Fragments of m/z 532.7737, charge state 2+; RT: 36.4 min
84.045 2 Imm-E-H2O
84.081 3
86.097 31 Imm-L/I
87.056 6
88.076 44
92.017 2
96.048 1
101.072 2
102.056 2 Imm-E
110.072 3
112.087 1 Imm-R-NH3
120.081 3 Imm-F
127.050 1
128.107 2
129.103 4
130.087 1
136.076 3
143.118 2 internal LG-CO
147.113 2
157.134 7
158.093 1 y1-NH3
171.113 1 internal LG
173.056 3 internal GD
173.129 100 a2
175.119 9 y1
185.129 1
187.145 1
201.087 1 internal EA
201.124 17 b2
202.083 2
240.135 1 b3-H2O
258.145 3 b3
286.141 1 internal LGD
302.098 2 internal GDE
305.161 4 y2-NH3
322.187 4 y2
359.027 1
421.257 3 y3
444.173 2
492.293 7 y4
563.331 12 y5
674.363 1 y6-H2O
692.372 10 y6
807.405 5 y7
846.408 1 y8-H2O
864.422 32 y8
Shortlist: {"SLGDEAAVFR": "99%"}
Chemical formula: C46H73N13O16
Calculated monoisotopic mass: 1063.5298 Da
Backbone bonds with an ion: 8 of 9
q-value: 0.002
Observed mass: 1063.533 Da

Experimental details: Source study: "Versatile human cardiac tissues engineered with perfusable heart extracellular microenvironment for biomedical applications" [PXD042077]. Taxon: Sus scrofa domesticus. Sample conditions: material: decellularized heart extracellular matrix hydrogel. The proteins had been digested by trypsin. Spectra were acquired by HCD fragmentation; the instrument was Q Exactive HF.